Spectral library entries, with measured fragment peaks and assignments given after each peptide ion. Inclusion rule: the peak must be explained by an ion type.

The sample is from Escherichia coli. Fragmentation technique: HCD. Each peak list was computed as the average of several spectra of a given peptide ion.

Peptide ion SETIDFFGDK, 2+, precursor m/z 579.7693
120.081 43 Imm-F
129.102 34 y1-H2O
130.086 22 y1-NH3
147.113 30 y1
187.144 48 internal TI-CO
189.087 100 a2
197.129 12 internal TI-H2O
201.123 13 internal ID-CO
215.140 18 internal TI
217.082 70 b2
229.119 10 internal ID
235.111 11 internal DF-CO
262.139 17 y2
263.102 13 internal DF
300.120 23 b3-H2O
318.130 15 b3
319.162 43 y3
320.124 11 internal FGD
330.166 18 internal TID
466.231 43 y4
613.299 44 y5
728.326 77 y6
841.408 23 y7
942.456 53 y8
Confidence: secure

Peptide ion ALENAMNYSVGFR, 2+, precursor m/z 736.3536
120.081 42 Imm-F
136.076 52 Imm-Y
157.134 100 a2
175.119 88 y1
185.128 48 b2
314.170 92 b3
379.209 36 y3
565.307 40 y5
728.372 47 y6
842.415 62 y7
1044.495 38 y9
1158.542 42 y10
Confidence: secure